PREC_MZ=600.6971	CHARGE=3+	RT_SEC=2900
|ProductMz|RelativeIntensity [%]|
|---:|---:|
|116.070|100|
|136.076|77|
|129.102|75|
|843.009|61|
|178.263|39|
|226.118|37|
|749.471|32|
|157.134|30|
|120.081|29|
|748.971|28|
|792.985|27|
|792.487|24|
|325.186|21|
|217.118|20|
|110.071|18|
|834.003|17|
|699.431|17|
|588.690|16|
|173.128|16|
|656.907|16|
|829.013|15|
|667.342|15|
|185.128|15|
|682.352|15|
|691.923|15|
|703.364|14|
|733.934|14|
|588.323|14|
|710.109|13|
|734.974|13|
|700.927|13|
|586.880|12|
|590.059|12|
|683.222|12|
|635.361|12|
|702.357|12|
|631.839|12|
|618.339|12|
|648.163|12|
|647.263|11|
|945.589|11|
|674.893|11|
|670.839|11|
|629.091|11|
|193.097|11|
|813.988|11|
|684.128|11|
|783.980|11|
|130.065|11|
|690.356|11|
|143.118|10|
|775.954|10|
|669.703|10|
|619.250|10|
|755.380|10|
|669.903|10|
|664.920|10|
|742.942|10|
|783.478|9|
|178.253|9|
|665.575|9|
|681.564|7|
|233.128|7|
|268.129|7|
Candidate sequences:
  ALLVRYTKKVPQVSTP, probability 90%
Modified residues: none
Error: +1.4 ppm
Share of listed intensity explained: 44%
Bond coverage: 7 of 15
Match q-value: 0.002
Protein: Albumin (ALB, P02768)
Taxon: Homo sapiens
Fragment annotation:
mz,ion
116.070,y1
136.076,imm. Y
843.009,b15++
749.471,b13++ isotope
157.134,a2
748.971,b13++
792.985,b14++ isotope
792.487,b14++
325.186,int(VPQ)
217.118,y2
834.003,b15-H2O++
699.431,b12++
185.128,b2
586.880,b10++
945.589,b8
783.980,b14-NH3++
742.942,y13-H2O++
783.478,b14-H2O++

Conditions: Organism: Homo sapiens. Sample details: material: brain tumor tissue; clinical group: medulloblastoma; extract: HLA class II immunoprecipitation (Tü39 and L243). Enzyme field: none; sample not digested. For these measurements the instrument was Orbitrap Fusion Lumos and fragmentation was done by HCD.